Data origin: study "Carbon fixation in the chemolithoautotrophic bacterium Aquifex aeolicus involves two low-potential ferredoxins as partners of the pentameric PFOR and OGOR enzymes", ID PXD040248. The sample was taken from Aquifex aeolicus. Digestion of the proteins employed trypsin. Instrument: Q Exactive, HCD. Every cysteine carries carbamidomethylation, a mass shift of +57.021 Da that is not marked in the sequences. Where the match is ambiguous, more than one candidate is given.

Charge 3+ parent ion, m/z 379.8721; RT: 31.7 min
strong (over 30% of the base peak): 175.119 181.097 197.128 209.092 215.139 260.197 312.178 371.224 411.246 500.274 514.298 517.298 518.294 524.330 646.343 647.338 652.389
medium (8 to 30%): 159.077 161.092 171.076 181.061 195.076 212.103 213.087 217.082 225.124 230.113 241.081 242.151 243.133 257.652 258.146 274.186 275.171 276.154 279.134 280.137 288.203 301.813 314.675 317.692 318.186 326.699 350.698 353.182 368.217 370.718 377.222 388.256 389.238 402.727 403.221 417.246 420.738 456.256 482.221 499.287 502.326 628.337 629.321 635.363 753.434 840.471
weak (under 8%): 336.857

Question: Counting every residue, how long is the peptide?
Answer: It contains 10 residues.

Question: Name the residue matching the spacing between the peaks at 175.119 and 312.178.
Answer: Observed 137.059, residue mass 137.059, matched to histidine (H).

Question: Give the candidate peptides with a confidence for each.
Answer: {"EPASTQIVHR": "secure, 99%"}

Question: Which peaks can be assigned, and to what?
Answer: 175.119 y1, 312.178 y2, 411.246 y3, 524.330 y4, 652.389 y5, 326.699 y5++, 753.434 y6, 377.222 y6++, 840.471 y7, 420.738 y7++, 456.256 y8++, 336.857 y9+++, 635.363 y5-NH3, 318.186 y5-NH3++, 368.217 y6-H2O++, 209.092 b2-H2O